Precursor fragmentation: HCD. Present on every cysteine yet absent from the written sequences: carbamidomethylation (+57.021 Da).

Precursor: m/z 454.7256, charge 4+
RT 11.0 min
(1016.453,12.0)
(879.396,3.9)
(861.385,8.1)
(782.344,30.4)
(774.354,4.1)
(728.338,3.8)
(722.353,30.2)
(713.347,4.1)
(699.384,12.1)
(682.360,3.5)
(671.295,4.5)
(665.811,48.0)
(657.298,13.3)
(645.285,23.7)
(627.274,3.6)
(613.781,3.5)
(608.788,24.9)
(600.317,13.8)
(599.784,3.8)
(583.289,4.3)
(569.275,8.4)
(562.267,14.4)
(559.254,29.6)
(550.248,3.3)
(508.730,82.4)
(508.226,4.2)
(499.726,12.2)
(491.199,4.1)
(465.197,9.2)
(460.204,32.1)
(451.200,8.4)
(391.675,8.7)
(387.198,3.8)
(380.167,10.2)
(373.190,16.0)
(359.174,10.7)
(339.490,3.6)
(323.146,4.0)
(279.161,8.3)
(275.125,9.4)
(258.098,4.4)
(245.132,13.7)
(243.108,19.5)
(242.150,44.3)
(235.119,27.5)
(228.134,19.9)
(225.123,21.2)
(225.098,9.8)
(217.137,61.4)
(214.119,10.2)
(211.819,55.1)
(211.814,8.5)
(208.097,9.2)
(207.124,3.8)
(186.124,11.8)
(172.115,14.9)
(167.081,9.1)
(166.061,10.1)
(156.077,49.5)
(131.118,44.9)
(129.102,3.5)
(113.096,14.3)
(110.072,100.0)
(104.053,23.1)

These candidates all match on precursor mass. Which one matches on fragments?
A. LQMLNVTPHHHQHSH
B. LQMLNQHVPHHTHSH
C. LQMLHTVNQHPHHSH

A, peptide LQMLNVTPHHHQHSH. Matched fragment ions of the b and y series: 20 for A, 9 for B and 8 for C.

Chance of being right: 99%
Labelled peaks:
- 104.053: imm. M
- 110.072: imm. H
- 156.077: y1
- 186.124: internal NV-CO
- 207.124: internal PH-CO
- 214.119: internal NV
- 217.137: internal ML-CO
- 225.098: y2-H2O
- 225.123: b2-NH3
- 228.134: internal LN
- 235.119: internal PH
- 242.150: b2
- 243.108: y2
- 245.132: internal ML
- 275.125: internal HH
- 323.146: y5^2
- 339.490: y8^3
- 359.174: internal MLN
- 373.190: b3
- 380.167: y3
- 391.675: y6^2
- 451.200: y7-H2O^2
- 460.204: y7^2
- 491.199: y4-NH3
- 499.726: y8-H2O^2
- 508.226: y4
- 508.730: y8^2
- 550.248: y9-H2O^2
- 559.254: y9^2
- 583.289: b5-NH3
- 599.784: y10-H2O^2
- 600.317: b5
- 608.788: y10^2
- 627.274: y5-H2O
- 645.285: y5
- 657.298: y11-NH3^2
- 665.811: y11^2
- 682.360: b6-NH3
- 699.384: b6
- 713.347: y12-H2O^2
- 722.353: y12^2
- 774.354: internal PHHHQH
- 782.344: y6
- 1016.453: y8